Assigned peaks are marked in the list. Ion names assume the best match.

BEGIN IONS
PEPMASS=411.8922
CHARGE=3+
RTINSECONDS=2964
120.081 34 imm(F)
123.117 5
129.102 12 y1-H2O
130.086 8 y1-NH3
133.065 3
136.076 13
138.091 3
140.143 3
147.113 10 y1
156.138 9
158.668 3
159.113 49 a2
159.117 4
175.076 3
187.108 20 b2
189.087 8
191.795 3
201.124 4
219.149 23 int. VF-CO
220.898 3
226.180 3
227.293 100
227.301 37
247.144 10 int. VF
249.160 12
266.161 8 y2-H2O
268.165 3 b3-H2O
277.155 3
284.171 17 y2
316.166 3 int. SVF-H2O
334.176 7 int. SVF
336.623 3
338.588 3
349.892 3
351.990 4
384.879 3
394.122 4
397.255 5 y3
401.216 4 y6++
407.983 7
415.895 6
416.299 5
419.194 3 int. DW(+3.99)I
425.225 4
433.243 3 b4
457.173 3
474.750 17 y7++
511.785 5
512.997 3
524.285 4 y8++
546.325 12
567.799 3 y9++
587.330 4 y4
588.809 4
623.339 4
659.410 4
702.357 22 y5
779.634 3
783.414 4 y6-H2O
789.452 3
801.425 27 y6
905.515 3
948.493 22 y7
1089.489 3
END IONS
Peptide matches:
- VSVFVDW(+3.99)IHK	0.90
Modified residues: oxidation to kynurenine on W7
Calculated mass: 1232.6554 Da
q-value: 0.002
Measured neutral mass: 1232.655 Da

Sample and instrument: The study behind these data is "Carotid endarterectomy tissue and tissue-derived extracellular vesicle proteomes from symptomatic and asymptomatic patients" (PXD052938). Sample source (organism): Homo sapiens. The digestion used trypsin. MS/MS on Orbitrap Exploris 480, fragmentation by HCD.